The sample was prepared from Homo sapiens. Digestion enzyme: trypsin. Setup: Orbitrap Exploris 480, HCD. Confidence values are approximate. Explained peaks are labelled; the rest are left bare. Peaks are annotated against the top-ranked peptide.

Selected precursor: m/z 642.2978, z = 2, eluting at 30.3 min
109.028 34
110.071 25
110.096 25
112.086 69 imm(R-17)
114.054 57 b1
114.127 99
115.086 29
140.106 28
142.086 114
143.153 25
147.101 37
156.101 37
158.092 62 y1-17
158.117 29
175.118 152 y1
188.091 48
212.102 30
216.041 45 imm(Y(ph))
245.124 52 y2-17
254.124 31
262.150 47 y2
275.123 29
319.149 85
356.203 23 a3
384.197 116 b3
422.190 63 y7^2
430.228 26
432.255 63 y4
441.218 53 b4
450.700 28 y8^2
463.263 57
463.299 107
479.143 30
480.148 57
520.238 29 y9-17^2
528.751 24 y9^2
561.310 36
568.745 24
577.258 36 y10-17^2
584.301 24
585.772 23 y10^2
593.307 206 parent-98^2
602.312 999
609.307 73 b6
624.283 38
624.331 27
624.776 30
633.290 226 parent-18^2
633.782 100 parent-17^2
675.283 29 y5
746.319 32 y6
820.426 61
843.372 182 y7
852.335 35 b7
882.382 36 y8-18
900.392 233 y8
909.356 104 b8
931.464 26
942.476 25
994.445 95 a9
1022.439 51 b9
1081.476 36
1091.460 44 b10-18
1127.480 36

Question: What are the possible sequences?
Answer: [+42.0106]-ANRGPAY[+79.9663]GLSR
Confidence: confident